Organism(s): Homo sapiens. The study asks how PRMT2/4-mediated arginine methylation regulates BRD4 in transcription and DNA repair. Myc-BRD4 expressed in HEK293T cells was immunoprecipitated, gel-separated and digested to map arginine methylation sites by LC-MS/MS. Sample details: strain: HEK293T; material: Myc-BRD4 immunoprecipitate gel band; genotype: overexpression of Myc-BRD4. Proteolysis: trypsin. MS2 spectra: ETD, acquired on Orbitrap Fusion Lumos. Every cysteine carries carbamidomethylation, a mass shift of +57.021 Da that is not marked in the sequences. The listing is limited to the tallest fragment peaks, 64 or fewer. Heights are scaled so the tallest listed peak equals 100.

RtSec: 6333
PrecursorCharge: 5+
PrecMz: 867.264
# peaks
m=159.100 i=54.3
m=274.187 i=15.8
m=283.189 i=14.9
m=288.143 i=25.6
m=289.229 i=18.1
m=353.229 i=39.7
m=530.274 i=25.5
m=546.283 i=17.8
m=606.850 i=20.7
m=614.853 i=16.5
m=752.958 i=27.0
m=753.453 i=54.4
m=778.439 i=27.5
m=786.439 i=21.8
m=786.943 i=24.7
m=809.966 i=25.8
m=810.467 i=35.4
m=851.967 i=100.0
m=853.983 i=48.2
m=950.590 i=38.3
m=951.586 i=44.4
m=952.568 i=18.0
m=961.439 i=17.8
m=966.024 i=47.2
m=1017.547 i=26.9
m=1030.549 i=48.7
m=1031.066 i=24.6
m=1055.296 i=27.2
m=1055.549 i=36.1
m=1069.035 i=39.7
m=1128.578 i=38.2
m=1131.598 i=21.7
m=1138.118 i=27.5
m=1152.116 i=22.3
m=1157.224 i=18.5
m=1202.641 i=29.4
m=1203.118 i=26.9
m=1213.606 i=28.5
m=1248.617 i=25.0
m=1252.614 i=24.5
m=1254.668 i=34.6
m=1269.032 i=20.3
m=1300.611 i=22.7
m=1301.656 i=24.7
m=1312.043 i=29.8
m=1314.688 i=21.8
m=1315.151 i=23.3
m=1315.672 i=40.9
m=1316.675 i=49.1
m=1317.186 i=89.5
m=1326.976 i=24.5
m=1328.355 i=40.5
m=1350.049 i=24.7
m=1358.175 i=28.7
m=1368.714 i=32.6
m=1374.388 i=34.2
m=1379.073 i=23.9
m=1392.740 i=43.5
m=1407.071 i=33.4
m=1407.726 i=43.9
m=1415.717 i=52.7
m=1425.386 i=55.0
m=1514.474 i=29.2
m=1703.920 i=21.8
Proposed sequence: VVHIIQSREPSLKNSNPDEIEIDFETLKPSTLRELER, probability 90%
Molecular formula: C189H311N53O63
Theoretical neutral mass: 4331.2761 Da
Explained intensity: 31%
Cleavages seen: 13 of 36
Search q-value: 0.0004
Protein: Bromodomain-containing protein 4 (BRD4, O60885)
Location: 633-669
Taxon: Homo sapiens
Neutral mass: 4331.284 Da
Ion assignments:
z14++ 851.967
z1+ 159.100
z17++ 1030.549
z16++ 966.024
c8+ M+1 951.586
c3+ 353.229
c8+ 950.590
z29+++ 1128.578
c14++ M+1 810.467
z23++ 1358.175
z13++ 778.439
c13++ 752.958
c14++ 809.966
z2+ 288.143
z4+ 530.274
z22++ 1314.688
z10++ 606.850